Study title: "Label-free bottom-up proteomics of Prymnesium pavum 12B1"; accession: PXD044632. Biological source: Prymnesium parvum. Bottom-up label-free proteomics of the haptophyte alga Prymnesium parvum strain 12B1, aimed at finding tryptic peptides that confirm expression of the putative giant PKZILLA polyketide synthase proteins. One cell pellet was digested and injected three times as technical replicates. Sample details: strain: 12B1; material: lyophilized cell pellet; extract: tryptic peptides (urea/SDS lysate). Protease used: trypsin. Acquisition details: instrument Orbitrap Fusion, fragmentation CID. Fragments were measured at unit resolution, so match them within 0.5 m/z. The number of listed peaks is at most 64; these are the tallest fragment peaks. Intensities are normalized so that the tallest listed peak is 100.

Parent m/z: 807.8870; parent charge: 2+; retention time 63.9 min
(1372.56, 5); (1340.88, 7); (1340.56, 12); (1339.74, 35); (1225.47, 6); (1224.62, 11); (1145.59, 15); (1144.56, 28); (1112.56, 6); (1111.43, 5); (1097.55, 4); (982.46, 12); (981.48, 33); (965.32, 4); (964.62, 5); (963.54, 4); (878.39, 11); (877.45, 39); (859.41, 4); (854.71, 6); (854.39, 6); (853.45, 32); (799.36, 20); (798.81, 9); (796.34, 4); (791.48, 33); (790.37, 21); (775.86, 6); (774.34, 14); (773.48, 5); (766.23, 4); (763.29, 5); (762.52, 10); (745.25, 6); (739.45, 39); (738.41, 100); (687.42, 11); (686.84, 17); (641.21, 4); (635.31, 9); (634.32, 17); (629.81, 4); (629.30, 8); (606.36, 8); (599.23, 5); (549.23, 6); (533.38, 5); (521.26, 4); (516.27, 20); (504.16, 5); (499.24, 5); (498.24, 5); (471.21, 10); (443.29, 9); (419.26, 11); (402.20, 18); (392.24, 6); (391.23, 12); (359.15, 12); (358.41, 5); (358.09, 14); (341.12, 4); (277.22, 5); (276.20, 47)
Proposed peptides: {"IEDLYQDPHLDTR": "very strong, 99%"}
Mods: none | Chemical formula: C70H107N19O25 | Monoisotopic mass: 1613.7686 Da | Cleavages seen: 9 of 12 | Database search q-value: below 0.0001 | From protein: GDP-mannose 4,6-dehydratase (AB1Y20_007264, A0AB34IUS4)
Peak labels: 276.20 [y2] | 391.23 [y3] | 504.16 [y4] | 738.41 [y6] | 853.45 [y7] | 981.48 [y8] | 1144.56 [y9] | 629.30 [y10^2+] | 1372.56 [y11] | 686.84 [y11^2+] | 358.09 [b3] | 471.21 [b4] | 634.32 [b5] | 762.52 [b6] | 877.45 [b7] | 1111.43 [b9] | 1224.62 [b10] | 1339.74 [b11] | 963.54 [y8-H2O] | 341.12 [b3-NH3] | 859.41 [b7-H2O] | 443.29 [a4] | 606.36 [a5] | 798.81 [precursor-H2O^2+] | 635.31 [b5 M+1] | 739.45 [y6 M+1] | 854.39 [y7 M+1] | 878.39 [b7 M+1] | 982.46 [y8 M+1] | 1145.59 [y9 M+1] | 1225.47 [b10 M+1] | 1340.56 [b11 M+1]